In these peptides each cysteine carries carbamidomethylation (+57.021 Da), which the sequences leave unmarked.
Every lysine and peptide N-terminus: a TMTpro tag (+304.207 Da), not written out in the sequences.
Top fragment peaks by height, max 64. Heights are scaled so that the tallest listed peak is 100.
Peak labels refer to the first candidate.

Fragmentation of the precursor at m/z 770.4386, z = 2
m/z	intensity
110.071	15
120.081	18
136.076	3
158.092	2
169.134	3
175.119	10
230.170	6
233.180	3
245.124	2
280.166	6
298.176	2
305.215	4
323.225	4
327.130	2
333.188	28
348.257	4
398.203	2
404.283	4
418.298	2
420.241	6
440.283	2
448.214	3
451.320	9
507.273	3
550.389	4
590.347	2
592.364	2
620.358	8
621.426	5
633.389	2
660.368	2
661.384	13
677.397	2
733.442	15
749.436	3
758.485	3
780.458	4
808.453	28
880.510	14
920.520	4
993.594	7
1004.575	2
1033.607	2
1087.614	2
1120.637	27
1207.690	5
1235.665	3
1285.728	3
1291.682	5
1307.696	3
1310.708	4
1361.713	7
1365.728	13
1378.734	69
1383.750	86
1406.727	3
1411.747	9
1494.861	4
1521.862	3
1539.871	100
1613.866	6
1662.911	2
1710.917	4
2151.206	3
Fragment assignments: y1+ = 175.12; y3+ = 333.19; y4+ = 448.21; y6+ = 660.37; y8+ = 920.52; y9+ = 1033.61; y10+ = 1120.64; b1+ = 420.24; b2+ = 507.27; b3+ = 620.36; b4+ = 733.44; b5+ = 880.51; b6+ = 993.59; b8+ = 1207.69; y1-NH3+ = 158.09; y2-NH3+ = 245.12; a3+ = 592.36; precursor+ = 1539.87; immonium F = 120.08; tag ion = 305.22
Sequence: DSLIFLVDASR (confidence 0.99)
Theoretical neutral mass: 1538.8629 Da
Mass error: -0.2 ppm
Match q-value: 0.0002
Measured neutral mass: 1538.863 Da

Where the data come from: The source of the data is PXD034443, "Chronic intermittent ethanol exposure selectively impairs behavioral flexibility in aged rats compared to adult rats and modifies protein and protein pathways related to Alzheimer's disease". Source organism: Rattus norvegicus. The sample: material: hippocampus; time: young adult (8 weeks old at start); tmt mix: ethanol gavage and water gavage rats; fraction: 6. The digesting enzyme was trypsin. Analysis was carried out on Q Exactive HF.